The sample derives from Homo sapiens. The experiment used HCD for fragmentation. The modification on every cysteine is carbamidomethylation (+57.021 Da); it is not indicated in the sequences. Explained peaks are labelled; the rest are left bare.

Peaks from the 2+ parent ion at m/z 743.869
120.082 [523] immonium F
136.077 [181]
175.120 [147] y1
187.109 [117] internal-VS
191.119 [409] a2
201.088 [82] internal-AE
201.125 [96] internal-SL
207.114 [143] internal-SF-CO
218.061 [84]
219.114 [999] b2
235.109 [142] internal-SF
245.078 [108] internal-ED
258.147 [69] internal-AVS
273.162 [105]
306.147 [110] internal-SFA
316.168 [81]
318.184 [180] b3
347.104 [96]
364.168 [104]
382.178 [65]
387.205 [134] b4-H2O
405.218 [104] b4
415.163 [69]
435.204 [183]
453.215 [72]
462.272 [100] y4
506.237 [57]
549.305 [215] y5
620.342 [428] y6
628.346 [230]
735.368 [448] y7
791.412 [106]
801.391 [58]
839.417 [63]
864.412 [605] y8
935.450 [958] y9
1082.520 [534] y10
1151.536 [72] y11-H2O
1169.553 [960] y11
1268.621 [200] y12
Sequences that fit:
- FAVSFAEDASSSLR, 99%
Monoisotopic mass: 1485.7100 Da
Share of listed intensity explained: 84%
Bond coverage: 10 of 13
Source protein: Defensin-6 (DEFA6, Q01524)
Position in protein: 49-62
Taxon: Homo sapiens
Neutral mass: 1485.723 Da